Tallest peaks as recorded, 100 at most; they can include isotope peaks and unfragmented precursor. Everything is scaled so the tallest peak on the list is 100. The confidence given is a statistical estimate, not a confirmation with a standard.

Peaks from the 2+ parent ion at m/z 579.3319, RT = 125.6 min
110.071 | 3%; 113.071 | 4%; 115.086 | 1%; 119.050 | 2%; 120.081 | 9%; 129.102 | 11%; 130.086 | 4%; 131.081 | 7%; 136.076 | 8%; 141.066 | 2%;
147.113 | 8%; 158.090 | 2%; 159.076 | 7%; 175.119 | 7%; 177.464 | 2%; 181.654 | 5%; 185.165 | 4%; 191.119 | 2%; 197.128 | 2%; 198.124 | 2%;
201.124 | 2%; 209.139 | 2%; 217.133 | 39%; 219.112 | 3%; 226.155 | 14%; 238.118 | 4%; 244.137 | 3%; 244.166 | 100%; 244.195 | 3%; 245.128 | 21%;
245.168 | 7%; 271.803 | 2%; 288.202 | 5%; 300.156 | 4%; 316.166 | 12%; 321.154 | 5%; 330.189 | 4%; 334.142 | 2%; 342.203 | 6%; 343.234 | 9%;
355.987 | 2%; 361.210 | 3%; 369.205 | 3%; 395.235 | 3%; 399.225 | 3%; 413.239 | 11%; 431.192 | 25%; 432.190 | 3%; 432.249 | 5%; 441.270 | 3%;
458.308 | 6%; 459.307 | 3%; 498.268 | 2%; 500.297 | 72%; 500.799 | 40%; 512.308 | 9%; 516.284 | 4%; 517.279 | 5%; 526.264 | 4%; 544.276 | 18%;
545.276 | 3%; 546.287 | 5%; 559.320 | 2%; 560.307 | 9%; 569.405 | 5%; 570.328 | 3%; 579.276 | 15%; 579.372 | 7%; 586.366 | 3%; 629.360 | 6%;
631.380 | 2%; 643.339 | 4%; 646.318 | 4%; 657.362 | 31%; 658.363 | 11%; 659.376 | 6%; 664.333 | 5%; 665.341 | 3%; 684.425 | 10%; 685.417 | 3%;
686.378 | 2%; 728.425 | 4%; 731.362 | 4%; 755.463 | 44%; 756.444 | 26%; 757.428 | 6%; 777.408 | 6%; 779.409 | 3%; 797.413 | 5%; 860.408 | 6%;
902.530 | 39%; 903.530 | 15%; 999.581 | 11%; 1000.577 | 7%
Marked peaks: [(147.113, "y1"), (244.166, "y2"), (343.234, "y3"), (569.405, "y5"), (684.425, "y6"), (755.463, "y7"), (902.530, "y8"), (999.581, "y9"), (500.297, "y9++"), (159.076, "b2"), (129.102, "y1-H2O"), (130.086, "y1-NH3"), (226.155, "y2-H2O"), (141.066, "b2-H2O"), (238.118, "b3-H2O"), (797.413, "b8-H2O"), (131.081, "a2"), (570.328, "precursor-H2O++"), (191.119, "int FA-CO"), (197.128, "int VP"), (217.133, "int PF-CO"), (219.112, "int FA"), (245.128, "int PF"), (300.156, "int ADL"), (316.166, "int PFA"), (334.142, "int FAD"), (342.203, "int DLL"), (413.239, "int ADLL"), (431.192, "int PFAD"), (441.270, "int DLLV"), (544.276, "int PFADL"), (657.362, "int PFADLL"), (120.081, "F immonium"), (245.168, "y2 13C"), (500.799, "y9++ 13C"), (545.276, "int PFADL 13C"), (658.363, "int PFADLL 13C"), (903.530, "y8 13C"), (1000.577, "y9 13C")]
Proposed peptides: {"GTPFADLLVPK": 0.99}
Modifications: none | Monoisotopic mass: 1156.6492 Da | Precursor error: +0.0 ppm | Matched intensity: 71% | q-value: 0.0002 | From protein: L,D-transpeptidase 2 (ldtB, I6Y9J2) | Taxon: Mycobacterium tuberculosis | Observed mass: 1156.649 Da | Order taken from the database: G1-T2

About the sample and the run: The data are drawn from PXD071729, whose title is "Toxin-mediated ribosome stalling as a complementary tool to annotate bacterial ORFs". The biological source of the sample is Mycobacterium tuberculosis H37Rv. Digestion was done with trypsin. The instrument in this experiment was Orbitrap Eclipse.